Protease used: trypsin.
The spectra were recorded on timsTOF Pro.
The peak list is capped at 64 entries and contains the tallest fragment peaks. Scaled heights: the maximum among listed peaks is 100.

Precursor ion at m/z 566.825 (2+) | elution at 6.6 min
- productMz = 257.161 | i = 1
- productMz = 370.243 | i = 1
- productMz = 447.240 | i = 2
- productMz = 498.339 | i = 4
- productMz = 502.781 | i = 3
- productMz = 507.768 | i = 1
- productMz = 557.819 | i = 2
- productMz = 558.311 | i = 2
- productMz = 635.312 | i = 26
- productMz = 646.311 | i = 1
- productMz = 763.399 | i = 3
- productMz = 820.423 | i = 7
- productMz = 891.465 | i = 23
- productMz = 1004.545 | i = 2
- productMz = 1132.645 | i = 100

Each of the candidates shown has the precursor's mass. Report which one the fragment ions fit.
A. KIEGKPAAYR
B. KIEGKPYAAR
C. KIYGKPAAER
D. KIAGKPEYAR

D fits best. Tally of matched b and y ions: 3 for A, 3 for B, 3 for C and 8 for D.

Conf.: confident
Annotated peaks: int(AGK) = 257.161, b4 = 370.243, b5 = 498.339, y9 2+ = 502.781, p-H2O 2+ = 557.819, p-NH3 2+ = 558.311, y5 = 635.312, y6 = 763.399, y7 = 820.423, y8 = 891.465, y9 = 1004.545, p = 1132.645